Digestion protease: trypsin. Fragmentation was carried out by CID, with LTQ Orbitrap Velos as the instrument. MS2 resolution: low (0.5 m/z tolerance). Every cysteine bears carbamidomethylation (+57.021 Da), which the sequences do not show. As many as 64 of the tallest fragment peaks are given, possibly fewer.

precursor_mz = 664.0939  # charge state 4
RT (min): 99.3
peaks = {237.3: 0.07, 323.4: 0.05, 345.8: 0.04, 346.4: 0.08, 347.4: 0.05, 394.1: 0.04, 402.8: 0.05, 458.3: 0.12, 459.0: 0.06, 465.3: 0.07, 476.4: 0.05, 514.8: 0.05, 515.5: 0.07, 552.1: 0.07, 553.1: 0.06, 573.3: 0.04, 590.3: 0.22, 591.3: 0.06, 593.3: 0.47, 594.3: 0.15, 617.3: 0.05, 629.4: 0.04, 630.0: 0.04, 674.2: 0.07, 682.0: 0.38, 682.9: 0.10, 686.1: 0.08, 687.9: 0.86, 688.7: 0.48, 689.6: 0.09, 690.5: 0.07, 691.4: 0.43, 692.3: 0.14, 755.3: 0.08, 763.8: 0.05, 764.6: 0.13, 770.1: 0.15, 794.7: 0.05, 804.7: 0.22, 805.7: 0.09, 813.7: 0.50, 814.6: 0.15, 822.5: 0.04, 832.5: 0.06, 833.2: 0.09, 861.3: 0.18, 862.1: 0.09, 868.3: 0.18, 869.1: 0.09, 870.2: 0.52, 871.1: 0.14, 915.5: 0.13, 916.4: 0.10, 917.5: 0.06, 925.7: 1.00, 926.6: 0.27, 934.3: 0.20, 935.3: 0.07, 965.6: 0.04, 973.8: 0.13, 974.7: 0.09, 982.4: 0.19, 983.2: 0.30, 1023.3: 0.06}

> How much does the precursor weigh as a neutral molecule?
Take the m/z, subtract 1.00728, multiply what remains by 4, and you get 2652.346 Da.

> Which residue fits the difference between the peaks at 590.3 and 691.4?
Observed 101.1, residue mass 101.0, matched to threonine (T).

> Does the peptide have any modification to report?
None to report.

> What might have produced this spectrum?
1. VHVEQPPQIVRPPWADLTNEGDR (high)

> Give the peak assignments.
| m/z | ion |
|---|---|
| 925.7 | b16++ |
| 687.9 | y18+++ |
| 870.2 | y15++ |
| 813.7 | y14++ |
| 593.3 | b5+ |
| 691.4 | y6+ |
| 682.0 | b12-H2O++ or y18-H2O+++ |
| 590.3 | y5+ |
| 934.3 | y16++ |
| 982.4 | b17++ or y17++ |
| 868.3 | b15++ |
| 770.1 | b20+++ |
| 594.3 | b5+ isotope |
| 692.3 | y6+ isotope |
| 915.5 | b8+ |
| 458.3 | y4-H2O+ or b8++ |
| 916.4 | b8+ isotope |
| 686.1 | y12++ |
| 346.4 | y6++ |
| 237.3 | b2+ |
| 465.3 | b4+ |
| 591.3 | y5+ isotope |
| 832.5 | b14++ |
| 402.8 | y7++ |
| 345.8 | b6++ |

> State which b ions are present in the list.
b2, b4, b5, b6, b8, b14, b15, b16 and b20.

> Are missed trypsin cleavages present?
Zero.

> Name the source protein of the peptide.
Interference hedgehog (ihog, Q9VM64), residues 346 to 368.